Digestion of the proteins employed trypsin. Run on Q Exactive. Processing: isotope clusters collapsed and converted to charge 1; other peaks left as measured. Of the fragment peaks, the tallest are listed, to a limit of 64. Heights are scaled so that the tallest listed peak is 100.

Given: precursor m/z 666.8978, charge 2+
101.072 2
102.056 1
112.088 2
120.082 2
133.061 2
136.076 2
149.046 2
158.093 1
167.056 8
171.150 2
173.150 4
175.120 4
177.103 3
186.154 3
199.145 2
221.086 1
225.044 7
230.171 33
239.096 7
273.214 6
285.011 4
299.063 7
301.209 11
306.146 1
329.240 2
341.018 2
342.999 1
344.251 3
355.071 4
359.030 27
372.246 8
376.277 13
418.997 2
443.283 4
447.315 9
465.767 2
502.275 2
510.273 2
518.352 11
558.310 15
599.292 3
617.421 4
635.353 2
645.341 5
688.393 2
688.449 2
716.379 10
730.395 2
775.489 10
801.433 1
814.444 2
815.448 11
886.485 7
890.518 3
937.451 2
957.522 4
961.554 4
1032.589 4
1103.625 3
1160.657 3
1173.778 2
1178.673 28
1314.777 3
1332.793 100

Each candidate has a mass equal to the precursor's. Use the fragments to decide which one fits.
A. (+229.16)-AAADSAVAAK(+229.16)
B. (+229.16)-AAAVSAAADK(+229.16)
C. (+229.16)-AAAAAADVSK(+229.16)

(A)
Matched b and y ions stand at 17 for A, 8 for B and 8 for C.

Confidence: 0.99
Fragment ions: 230.171 [intact tag], 273.214 [a1], 301.209 [b1], 344.251 [a2], 372.246 [b2], 376.277 [y1], 443.283 [b3], 447.315 [y2], 518.352 [y3], 558.310 [b4], 617.421 [y4], 645.341 [b5], 716.379 [b6], 775.489 [y6], 815.448 [b7], 886.485 [b8], 890.518 [y7], 957.522 [b9], 961.554 [y8], 1032.589 [y9], 1332.793 [precursor]